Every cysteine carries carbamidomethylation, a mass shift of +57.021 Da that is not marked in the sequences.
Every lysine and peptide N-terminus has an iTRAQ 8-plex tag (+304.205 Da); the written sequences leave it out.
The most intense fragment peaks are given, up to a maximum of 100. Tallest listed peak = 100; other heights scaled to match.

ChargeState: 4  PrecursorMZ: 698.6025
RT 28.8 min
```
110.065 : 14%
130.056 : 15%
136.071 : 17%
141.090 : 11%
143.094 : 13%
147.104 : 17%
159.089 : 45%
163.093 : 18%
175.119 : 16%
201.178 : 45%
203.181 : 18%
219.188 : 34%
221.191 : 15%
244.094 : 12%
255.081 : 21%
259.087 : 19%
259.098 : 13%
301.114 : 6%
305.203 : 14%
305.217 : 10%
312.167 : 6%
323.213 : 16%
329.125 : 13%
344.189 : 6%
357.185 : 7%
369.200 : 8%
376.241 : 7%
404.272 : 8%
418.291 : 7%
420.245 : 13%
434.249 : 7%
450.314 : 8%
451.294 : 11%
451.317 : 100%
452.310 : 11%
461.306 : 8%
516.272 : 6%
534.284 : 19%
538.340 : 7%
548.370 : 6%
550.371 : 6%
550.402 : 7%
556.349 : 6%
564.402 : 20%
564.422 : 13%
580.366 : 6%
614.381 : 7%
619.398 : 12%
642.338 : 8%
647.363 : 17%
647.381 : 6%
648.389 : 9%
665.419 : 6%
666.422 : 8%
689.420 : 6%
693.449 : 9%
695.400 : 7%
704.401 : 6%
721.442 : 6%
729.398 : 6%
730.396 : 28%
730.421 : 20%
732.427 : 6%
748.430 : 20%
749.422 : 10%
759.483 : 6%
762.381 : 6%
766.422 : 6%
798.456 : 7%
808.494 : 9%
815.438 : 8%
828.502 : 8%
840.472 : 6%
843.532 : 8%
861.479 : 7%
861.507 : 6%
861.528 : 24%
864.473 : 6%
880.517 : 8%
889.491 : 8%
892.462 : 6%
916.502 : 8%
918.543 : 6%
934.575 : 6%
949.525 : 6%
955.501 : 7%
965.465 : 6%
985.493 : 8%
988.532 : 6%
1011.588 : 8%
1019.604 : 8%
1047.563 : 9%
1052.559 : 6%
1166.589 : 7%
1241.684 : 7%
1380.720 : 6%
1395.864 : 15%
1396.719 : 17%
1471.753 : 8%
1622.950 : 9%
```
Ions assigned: 451.317 (y1 +K), 564.402 (y2 +I), 693.449 (y3 +E), 1166.589 (y8), 420.245 (b1 +D), 534.284 (b2 +N), 647.363 (b3 +L), 861.507 (b5 +TL), 1047.563 (b6 +W), 516.272 (b2-H2O), 730.396 (b4-H2O)
Peptide: DNLTLWTSDM(ox)QDDGADEIK
Probability correct: 0.98
PTMs: oxidation on M10; Precursor mass error: +11.8 ppm; Matched intensity: 20%; Cleavages seen: 9 of 18; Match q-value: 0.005; Neutral mass: 2790.381 Da

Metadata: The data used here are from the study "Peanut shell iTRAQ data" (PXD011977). Sample source (organism): Arachis hypogaea. The sample: run type: fraction series; material: shell; extract: high-pH reversed-phase peptide fraction; itraq channels: mixed treatment conditions. For digestion, trypsin was used. Note that the instrument was TripleTOF 5600.